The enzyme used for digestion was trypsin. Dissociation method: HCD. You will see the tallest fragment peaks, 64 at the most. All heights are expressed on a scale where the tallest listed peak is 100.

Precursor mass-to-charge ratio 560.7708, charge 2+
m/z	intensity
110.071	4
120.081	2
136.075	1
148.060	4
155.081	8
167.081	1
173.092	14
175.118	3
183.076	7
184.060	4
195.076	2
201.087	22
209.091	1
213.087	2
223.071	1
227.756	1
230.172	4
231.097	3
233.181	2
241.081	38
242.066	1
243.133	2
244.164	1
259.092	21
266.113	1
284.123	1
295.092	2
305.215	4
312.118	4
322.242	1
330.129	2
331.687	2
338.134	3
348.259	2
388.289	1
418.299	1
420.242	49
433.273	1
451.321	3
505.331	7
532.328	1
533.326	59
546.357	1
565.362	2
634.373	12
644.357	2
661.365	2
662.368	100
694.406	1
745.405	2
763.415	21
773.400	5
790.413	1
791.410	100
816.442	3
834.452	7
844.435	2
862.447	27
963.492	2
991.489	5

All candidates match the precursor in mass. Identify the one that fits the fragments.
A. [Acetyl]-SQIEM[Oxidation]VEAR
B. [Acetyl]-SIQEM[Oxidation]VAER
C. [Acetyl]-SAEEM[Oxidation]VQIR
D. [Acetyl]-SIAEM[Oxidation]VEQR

Option: C; peptide: [Acetyl]-SAEEM[Oxidation]VQIR. Matched b and y ion counts: 2 for A, 3 for B, 7 for C and 3 for D.

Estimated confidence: 0.90
Assigned peaks:
m/z 175.12: y1 +R
m/z 662.37: y5
m/z 331.69: y5 2+
m/z 791.41: y6 +E
m/z 991.49: y8 +AE
m/z 201.09: b2 +[Acetyl]-SA
m/z 330.13: b3 +E
m/z 773.40: y6-H2O
m/z 183.08: b2-H2O
m/z 312.12: b3-H2O
m/z 173.09: a2
m/z 231.10: internal-EE-CO
m/z 241.08: internal-EE-H2O
m/z 259.09: internal-EE